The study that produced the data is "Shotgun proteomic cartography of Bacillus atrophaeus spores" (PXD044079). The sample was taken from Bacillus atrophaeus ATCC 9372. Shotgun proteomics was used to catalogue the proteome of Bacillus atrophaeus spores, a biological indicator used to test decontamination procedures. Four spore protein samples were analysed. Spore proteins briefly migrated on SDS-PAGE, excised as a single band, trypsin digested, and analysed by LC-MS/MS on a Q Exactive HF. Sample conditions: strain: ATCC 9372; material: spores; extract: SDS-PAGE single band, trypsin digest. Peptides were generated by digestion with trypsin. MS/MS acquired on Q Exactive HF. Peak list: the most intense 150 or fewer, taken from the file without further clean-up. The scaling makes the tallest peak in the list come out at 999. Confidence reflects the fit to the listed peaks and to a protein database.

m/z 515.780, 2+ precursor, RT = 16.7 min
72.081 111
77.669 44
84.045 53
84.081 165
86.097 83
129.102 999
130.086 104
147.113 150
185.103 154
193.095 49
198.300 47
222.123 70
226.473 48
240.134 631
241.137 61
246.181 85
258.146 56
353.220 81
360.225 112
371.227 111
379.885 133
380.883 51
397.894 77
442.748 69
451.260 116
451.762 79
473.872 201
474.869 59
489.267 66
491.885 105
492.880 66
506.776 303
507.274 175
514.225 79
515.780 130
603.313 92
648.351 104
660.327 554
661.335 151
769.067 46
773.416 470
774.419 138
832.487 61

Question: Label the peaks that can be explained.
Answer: y(1) 147.113, y(2) 246.181, y(3) 360.225, y(4) 489.267, y(5) 603.313, y(6) 660.327, y(7) 773.416, y(8)^2+ 451.260, b(2) 258.146, b(3) 371.227, y(1)-H2O 129.102, y(1)-NH3 130.086, y(8)-NH3^2+ 442.748, b(2)-H2O 240.134, b(3)-H2O 353.220, p-H2O^2+ 506.776, p^2+ 515.780, imm(V) 72.081, imm(E-H2O) 84.045, imm(K-NH3) 84.081, imm(L/I) 86.097, b(2)-H2O 13C 241.137, y(8)^2+ 13C 451.762, p-H2O^2+ 13C 507.274, y(6) 13C 661.335, y(7) 13C 774.419

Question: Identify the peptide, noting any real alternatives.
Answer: EKIGNENVK (0.99)

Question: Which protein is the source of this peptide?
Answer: Lipoprotein (BATR1942_00260, A0ABN3Z639), residues 98 to 106.